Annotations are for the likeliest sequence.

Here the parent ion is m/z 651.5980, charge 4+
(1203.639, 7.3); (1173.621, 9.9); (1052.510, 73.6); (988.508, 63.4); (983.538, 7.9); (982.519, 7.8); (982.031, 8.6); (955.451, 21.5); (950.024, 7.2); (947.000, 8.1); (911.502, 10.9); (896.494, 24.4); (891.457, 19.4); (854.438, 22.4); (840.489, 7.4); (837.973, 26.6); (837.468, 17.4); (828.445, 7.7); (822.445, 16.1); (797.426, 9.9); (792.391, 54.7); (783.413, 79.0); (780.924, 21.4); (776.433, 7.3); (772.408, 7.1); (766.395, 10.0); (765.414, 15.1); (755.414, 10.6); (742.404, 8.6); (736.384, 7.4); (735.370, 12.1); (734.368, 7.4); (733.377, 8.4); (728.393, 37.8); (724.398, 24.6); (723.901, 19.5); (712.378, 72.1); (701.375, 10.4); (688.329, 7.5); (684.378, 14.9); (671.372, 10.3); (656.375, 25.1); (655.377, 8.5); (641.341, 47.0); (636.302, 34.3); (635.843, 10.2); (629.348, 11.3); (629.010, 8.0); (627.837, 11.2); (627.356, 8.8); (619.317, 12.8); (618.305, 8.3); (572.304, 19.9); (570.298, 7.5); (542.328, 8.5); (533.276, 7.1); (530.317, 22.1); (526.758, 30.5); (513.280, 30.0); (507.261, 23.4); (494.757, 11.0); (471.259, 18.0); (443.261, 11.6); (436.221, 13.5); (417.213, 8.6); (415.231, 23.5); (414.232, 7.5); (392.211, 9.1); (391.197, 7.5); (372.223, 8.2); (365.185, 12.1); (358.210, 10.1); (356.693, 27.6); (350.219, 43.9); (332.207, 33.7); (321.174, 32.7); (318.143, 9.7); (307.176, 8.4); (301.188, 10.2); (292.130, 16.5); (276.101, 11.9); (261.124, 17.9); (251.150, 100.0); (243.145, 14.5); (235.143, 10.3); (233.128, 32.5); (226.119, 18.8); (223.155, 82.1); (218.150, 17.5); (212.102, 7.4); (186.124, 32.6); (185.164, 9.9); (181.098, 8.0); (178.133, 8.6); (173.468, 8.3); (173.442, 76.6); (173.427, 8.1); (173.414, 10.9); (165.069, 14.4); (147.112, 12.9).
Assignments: y1 +K 147.112, y2 +A 218.150, y3 +M[Oxidation] 365.185, y4 +A 436.221, y5 +A 507.261, y6 +E 636.302, y7 +V 735.370, y8 +G 792.391, y9 +Y 955.451, y10 +P 1052.510, y10^2 526.758, y12^2 +GK 619.317, y14^2 +DL 733.377, y15^2 +K 797.426, y16^2 +N 854.438, b2 +HL 251.150, b3 +V 350.219, b4 +Y 513.280, b5 +Q 641.341, b5^2 321.174, b6 +A 712.378, b6^2 356.693, b7 +A 783.413, b7^2 392.211, b8 +I 896.494, b14^2 776.433, y3-CH4SO 301.188, y4-CH4SO 372.223, y5-CH4SO 443.261, y6-CH4SO 572.304, y7-CH4SO 671.372, y8-CH4SO 728.393, y9-CH4SO 891.457, y10-CH4SO 988.508, y10-CH4SO^2 494.757, y12-CH4SO 1173.621, y14-CH4SO^2 701.375, y15-CH4SO^2 765.414, y16-CH4SO^2 822.445, b3-H2O 332.207, b7-NH3 766.395, a2 223.155, internal GK 186.124, internal PY-CO 233.128, internal NK 243.145, internal PY 261.124, internal YQ 292.130, internal PYG 318.143, internal VYQ 391.197, internal KDLG 414.232, internal PYGV 417.213, internal INKD 471.259
Top hit: HLVYQAAINKDLGKPYGVEAAM[Oxidation]AK, probability 99%
Modifications: oxidation on M22; Precursor error: +2.0 ppm; Matched intensity: 69%; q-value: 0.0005; Species: Clostridioides difficile

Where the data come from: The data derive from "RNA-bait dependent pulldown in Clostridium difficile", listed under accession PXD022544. Species sampled: Clostridioides difficile 630. The sample: strain: 630; material: cell lysate; extract: RNA-bait pull-down eluate (streptavidin beads). Proteins were digested with trypsin. Precursors were fragmented using HCD; instrument: Orbitrap Fusion.